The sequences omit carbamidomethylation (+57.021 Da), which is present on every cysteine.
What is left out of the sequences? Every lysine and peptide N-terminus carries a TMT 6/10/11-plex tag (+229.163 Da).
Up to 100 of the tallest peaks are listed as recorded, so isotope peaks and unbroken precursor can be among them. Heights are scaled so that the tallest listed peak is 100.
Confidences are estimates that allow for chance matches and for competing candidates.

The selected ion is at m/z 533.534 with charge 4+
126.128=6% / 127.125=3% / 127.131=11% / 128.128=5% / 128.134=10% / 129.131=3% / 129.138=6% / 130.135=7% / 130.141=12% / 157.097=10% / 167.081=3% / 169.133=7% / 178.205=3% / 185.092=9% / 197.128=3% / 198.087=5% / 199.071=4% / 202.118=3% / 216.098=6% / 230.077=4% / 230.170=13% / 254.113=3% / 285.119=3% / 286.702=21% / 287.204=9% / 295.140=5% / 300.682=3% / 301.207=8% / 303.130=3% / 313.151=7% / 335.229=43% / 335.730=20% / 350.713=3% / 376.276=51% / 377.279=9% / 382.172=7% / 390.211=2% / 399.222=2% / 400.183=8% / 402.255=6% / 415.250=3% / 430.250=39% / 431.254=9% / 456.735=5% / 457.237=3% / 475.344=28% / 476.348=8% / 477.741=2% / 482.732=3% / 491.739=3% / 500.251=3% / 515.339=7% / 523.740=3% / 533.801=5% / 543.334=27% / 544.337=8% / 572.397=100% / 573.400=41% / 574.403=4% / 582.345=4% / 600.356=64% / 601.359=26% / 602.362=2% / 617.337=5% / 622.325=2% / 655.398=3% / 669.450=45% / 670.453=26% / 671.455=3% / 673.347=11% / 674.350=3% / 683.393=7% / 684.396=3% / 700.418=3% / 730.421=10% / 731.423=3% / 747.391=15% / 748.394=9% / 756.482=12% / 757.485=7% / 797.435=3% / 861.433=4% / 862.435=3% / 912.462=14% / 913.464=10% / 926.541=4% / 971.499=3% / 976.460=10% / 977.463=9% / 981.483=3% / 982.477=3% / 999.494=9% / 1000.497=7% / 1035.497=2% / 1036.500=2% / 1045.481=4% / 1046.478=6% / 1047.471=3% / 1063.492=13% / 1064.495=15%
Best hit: AELGM[Oxidation]NDSPSQSPPVK [very strong]
Modifications: oxidation on M5; Theoretical neutral mass: 2130.1033 Da; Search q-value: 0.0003; Neutral mass: 2130.107 Da; Order not fixed by the main ion series: P9-Q11
Annotated peaks: 376.276: y1 | 475.344: y2 | 572.397: y3 | 286.702: y3^2 | 669.450: y4 | 335.229: y4^2 | 756.482: y5 | 301.207: b1 | 430.250: b2 | 543.334: b3 | 600.356: b4 | 747.391: b5 | 861.433: b6 | 976.460: b7 | 1063.492: b8 | 582.345: b4-H2O | 683.393: b5-CH4SO | 797.435: b6-CH4SO | 912.462: b7-CH4SO | 999.494: b8-CH4SO | 1045.481: b8-H2O | 402.255: a2 | 515.339: a3 | 1035.497: a8 | 157.097: internal-SP-CO | 167.081: internal-SP-H2O | 169.133: internal-PV-CO | 185.092: internal-SP | 197.128: internal-PV | 198.087: internal-SQ-H2O | 216.098: internal-SQ | 230.077: internal-ND | 285.119: internal-SQS-H2O | 295.140: internal-PSQ-H2O | 303.130: internal-SQS | 313.151: internal-PSQ | 400.183: internal-SPSQ | 230.170: cleaved tag | 126.128: reporter | 127.125: reporter | 127.131: reporter | 128.128: reporter | 128.134: reporter | 129.131: reporter | 129.138: reporter | 130.135: reporter | 130.141: reporter | 287.204: y3^2 13C | 335.730: y4^2 13C | 377.279: y1 13C | 431.254: b2 13C | 476.348: y2 13C | 544.337: b3 13C | 573.400: y3 13C | 574.403: y3 13C2 | 601.359: b4 13C | 602.362: b4 13C2 | 670.453: y4 13C | 671.455: y4 13C2 | 684.396: b5-CH4SO 13C | 748.394: b5 13C | 757.485: y5 13C | 862.435: b6 13C | 913.464: b7-CH4SO 13C | 977.463: b7 13C | 1000.497: b8-CH4SO 13C | 1036.500: a8 13C | 1064.495: b8 13C

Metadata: Species: Mus musculus. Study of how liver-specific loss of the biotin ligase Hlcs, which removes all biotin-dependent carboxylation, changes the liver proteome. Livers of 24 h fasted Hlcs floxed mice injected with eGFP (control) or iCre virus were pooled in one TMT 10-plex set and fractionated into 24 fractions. Enzyme used for proteolysis: trypsin. MS instrument: Orbitrap Fusion Lumos | fragmentation: HCD.